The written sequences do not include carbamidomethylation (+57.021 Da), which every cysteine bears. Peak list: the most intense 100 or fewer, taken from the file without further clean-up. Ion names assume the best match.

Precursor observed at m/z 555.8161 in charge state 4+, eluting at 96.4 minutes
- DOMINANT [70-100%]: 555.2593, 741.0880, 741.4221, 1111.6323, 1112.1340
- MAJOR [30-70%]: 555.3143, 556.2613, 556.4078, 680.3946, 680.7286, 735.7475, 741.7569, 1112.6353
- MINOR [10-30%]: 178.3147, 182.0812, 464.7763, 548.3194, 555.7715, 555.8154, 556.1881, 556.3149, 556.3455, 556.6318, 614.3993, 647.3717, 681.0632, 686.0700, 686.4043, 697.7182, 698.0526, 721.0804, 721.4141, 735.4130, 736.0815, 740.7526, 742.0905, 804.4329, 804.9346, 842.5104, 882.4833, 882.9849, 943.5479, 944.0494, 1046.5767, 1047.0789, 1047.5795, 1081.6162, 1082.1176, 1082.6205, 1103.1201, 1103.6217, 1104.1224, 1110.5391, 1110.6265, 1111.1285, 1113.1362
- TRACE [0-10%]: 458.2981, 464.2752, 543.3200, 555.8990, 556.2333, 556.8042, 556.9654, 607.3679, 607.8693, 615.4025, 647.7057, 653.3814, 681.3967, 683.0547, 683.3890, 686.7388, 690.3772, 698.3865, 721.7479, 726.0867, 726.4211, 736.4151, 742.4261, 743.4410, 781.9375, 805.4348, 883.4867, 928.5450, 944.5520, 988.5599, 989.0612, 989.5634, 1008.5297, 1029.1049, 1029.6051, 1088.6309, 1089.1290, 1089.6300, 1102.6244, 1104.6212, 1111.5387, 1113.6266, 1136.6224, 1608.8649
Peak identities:
182.08,y1+
458.30,c4+
543.32,c9++
555.82,p++++
607.37,c10++
607.87,c10++ 13C
614.40,c5+
615.40,c5+ 13C
647.37,b17+++
647.71,b17+++ 13C
680.39,b18+++
680.73,b18+++ 13C
681.06,b18+++ 13C2
681.40,b18+++ 13C3
686.07,c18+++
686.40,c18+++ 13C
686.74,c18+++ 13C2
690.38,z12++
697.72,z18+++
698.05,z18+++ 13C
698.39,z18+++ 13C2
740.75,p+++
743.44,c6+
781.94,c13++
804.43,z14++
804.93,z14++ 13C
805.43,z14++ 13C2
842.51,c7+
882.48,z15++
882.98,z15++ 13C
883.49,z15++ 13C2
943.55,c16++
944.05,c16++ 13C
944.55,c16++ 13C2
988.56,z17++
989.06,z17++ 13C
989.56,z17++ 13C2
1008.53,z9+
1110.63,p++
1111.13,p++ 13C
1136.62,z10+
1608.86,z14+H+
ID: LDIVREVKDKHPDLPLAVY (prob. 99%)
Modifications: none
Chemical formula: C102H166N26O29
Calculated mass: 2219.2314 Da
Precursor mass error: +1.8 ppm
Matched intensity: 29%
Bond coverage: 12 of 18
Protein match: Delta-aminolevulinic acid dehydratase (ALAD, P13716)
Measured neutral mass: 2219.235 Da
Residues the ladder does not order: I3-V4, K8-D9, H11-D13, L14-L16

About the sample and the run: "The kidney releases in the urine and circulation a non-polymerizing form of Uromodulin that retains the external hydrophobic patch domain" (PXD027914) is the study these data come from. The sample under study is from Homo sapiens. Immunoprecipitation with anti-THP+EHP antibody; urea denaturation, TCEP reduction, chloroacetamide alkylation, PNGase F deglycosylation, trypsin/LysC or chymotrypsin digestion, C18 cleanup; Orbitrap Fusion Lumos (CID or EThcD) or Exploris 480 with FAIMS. Recorded for this sample: method: Orbitrap Fusion Lumos, chymotrypsin digest, EThcD. Digestion: chymotrypsin. MS/MS fragmentation: EThcD.